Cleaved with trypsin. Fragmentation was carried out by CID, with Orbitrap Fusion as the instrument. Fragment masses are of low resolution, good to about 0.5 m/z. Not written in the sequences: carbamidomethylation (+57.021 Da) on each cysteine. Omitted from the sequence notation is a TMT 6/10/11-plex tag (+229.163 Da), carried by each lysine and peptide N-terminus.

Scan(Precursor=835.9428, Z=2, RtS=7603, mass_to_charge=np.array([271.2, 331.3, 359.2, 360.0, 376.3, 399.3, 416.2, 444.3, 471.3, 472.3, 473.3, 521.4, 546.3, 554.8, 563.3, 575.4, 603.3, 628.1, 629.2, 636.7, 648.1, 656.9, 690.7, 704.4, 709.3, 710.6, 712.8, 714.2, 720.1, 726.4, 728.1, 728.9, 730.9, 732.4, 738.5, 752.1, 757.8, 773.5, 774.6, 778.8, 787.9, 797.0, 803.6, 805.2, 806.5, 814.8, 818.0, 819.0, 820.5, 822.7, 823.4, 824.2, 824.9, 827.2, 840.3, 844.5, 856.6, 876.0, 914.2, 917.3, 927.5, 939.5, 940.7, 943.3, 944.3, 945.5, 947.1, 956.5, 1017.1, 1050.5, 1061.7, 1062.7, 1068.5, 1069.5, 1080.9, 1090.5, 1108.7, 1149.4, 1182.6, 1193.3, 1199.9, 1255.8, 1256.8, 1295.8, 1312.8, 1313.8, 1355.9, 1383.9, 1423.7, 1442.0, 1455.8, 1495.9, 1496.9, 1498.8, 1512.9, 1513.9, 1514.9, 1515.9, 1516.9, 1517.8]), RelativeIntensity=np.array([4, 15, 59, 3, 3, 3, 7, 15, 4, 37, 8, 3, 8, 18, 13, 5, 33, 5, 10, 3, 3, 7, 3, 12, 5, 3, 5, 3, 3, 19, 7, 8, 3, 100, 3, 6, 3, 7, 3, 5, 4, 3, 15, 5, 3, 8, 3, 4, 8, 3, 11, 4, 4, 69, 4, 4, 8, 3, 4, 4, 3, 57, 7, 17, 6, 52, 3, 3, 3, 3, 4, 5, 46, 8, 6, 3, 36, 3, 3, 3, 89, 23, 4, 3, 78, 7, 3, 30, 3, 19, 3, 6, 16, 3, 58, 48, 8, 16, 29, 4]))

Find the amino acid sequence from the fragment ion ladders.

The precursor ion (m/z 835.9428, charge 2+) has a neutral mass of 1669.871 Da.

Start at 19.018 (water plus a proton) and follow the y series from the C-terminus:
y? 416.2: +397.2 = a stretch of undetermined residues
y? 563.3: +147.1 = F
y? 726.4: +163.1 = Y
y? 840.3: +113.9 = N
y? 939.5: +99.2 = V
y? 1068.5: +129.0 = E
y? 1199.9: +131.4 = M
y? 1312.8: +112.9 = L/I
MH+ exceeds the last y ion by 358.1, corresponding to E with the terminal +229.16

b series, read from the N-terminus, starting from a proton (1.007):
b2 472.3: +471.3 = a gap that may be E + L/I, or N + Q, after taking off the terminal +229.16 (this step gives no order)
b3 603.3: +131.0 = M
b4 732.4: +129.1 = E
b6 945.5: +213.1 = a gap that may be G + R, or N + V (this step gives no order)
b7 1108.7: +163.2 = Y
b8 1255.8: +147.1 = F
b? 1383.9: +128.1 = a gap that may be Q, or A + G (this step gives no order)
b? 1496.9: +113.0 = L/I
Difference between MH+ less water and the last b ion: 156.0 = R

From these steps alone: ELMEVNYF<128.1>LR. L stands for leucine or isoleucine, which have the same mass.

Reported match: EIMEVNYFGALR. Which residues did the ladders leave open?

GA accounts for the 128.1 gap (calc. 128.059).
Total: 1669.870 Da calculated, 1669.871 Da from the precursor.

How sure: very strong
Ions assigned:
m/z 416.2: y4
m/z 563.3: y5 +F
m/z 726.4: y6 +Y
m/z 840.3: y7 +N
m/z 939.5: y8 +V
m/z 1068.5: y9 +E
m/z 1199.9: y10 +M
m/z 1312.8: y11 +I
m/z 472.3: b2 +EI
m/z 603.3: b3 +M
m/z 732.4: b4 +E
m/z 945.5: b6 +VN
m/z 1108.7: b7 +Y
m/z 1255.8: b8 +F
m/z 1383.9: b10 +GA
m/z 1496.9: b11 +L
m/z 271.2: y2-NH3
m/z 399.3: y4-NH3
m/z 546.3: y5-NH3
m/z 709.3: y6-NH3
m/z 823.4: y7-NH3
m/z 1050.5: y9-H2O
m/z 1182.6: y10-NH3
m/z 927.5: b6-H2O
m/z 1090.5: b7-H2O
m/z 331.3: a1
m/z 444.3: a2
m/z 575.4: a3
m/z 704.4: a4
m/z 803.6: a5
m/z 359.2: y3 or b1
m/z 827.2: p-H2O++
m/z 473.3: b2 isotope
m/z 1069.5: y9 isotope
m/z 1256.8: b8 isotope
m/z 1313.8: y11 isotope